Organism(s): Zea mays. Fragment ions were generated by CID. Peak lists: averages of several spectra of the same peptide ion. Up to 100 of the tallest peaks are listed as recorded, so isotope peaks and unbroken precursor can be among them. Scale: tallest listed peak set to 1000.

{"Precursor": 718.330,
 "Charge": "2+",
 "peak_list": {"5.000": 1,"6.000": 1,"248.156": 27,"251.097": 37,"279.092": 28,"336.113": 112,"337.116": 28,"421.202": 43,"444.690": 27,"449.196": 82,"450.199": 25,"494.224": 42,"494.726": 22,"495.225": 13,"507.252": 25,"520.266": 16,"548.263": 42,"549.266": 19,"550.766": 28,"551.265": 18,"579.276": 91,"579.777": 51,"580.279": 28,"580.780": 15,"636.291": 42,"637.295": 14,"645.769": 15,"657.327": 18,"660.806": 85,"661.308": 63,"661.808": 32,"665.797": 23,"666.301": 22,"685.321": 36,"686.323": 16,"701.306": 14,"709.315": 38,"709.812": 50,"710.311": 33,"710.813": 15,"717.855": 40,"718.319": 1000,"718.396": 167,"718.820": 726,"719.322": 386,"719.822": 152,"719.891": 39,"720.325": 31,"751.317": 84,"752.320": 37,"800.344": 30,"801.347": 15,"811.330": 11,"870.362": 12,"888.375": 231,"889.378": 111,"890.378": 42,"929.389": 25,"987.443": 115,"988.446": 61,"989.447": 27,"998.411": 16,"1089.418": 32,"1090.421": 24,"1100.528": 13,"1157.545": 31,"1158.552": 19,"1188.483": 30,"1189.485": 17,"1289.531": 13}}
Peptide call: DYGLVHDEC[Carbamidomethyl]VTK
Certainty: 99%
Modified residues: carbamidomethylation on C9 | Elemental formula: C61H94N16O22S | Matched intensity: 92% | Bonds covered: 11 of 11
Assigned peaks: 248.156 -> y(2); 507.252 -> y(4); 636.291 -> y(5); 751.317 -> y(6); 888.375 -> y(7); 444.690 -> y(7)++; 987.443 -> y(8); 494.224 -> y(8)++; 1100.528 -> y(9); 550.766 -> y(9)++; 1157.545 -> y(10); 579.276 -> y(10)++; 660.806 -> y(11)++; 279.092 -> b(2); 336.113 -> b(3); 449.196 -> b(4); 548.263 -> b(5); 685.321 -> b(6); 800.344 -> b(7); 929.389 -> b(8); 1089.418 -> b(9); 1188.483 -> b(10); 1289.531 -> b(11); 870.362 -> y(7)-H2O; 251.097 -> a(2); 421.202 -> a(4); 520.266 -> a(5); 657.327 -> a(6); 709.315 -> precursor-H2O++; 709.812 -> precursor-NH3++; 718.319 -> precursor++; 337.116 -> b(3) isotope; 450.199 -> b(4) isotope; 494.726 -> y(8)++ isotope; 495.225 -> y(8)++ 2nd isotope; 549.266 -> b(5) isotope; 551.265 -> y(9)++ isotope; 579.777 -> y(10)++ isotope; 580.279 -> y(10)++ 2nd isotope; 580.780 -> y(10)++ 3rd isotope; 637.295 -> y(5) isotope; 661.308 -> y(11)++ isotope; 661.808 -> y(11)++ 2nd isotope; 686.323 -> b(6) isotope; 710.311 -> precursor-NH3++ isotope; 710.813 -> precursor-NH3++ 2nd isotope; 718.820 -> precursor++ isotope; 719.322 -> precursor++ 2nd isotope; 719.822 -> precursor++ 3rd isotope; 752.320 -> y(6) isotope; 801.347 -> b(7) isotope; 889.378 -> y(7) isotope; 890.378 -> y(7) 2nd isotope; 988.446 -> y(8) isotope; 989.447 -> y(8) 2nd isotope; 1090.421 -> b(9) isotope; 1158.552 -> y(10) isotope; 1189.485 -> b(10) isotope